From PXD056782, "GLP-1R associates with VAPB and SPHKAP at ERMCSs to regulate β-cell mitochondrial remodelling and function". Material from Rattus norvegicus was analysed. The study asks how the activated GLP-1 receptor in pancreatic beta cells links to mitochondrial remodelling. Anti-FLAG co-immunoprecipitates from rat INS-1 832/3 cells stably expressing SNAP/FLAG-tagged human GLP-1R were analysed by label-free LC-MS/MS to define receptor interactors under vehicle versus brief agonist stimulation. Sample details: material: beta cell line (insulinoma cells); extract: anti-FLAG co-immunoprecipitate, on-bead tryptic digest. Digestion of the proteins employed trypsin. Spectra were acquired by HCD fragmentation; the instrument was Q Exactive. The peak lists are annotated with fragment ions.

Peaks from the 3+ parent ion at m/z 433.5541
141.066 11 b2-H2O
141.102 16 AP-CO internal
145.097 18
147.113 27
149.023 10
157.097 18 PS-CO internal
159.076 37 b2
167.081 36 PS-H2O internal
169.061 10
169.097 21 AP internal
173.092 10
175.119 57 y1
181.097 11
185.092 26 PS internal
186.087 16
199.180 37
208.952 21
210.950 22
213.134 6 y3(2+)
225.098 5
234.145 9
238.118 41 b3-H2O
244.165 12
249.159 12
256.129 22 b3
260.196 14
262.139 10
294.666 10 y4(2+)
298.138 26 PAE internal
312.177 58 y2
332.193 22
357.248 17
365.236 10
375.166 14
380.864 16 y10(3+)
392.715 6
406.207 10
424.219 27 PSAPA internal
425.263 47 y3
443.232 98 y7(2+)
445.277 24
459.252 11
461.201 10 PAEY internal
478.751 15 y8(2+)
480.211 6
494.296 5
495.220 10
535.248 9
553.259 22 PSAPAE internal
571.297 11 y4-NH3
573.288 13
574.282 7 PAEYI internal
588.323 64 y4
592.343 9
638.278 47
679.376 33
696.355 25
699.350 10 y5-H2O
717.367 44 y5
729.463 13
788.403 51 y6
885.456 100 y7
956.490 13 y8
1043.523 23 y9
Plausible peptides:
#1 SAPSAPAEYIHR - secure
Modifications: none | Molecular formula: C57H87N17O18 | Calculated monoisotopic mass: 1297.6415 Da | Matched intensity: 64% | Bonds covered: 10 of 11 | Protein: ATP-dependent RNA helicase (Ddx31, A6JTQ2) | Position in protein: 468-479 | Measured neutral mass: 1297.640 Da | Order not shown by the fragments: S1-A2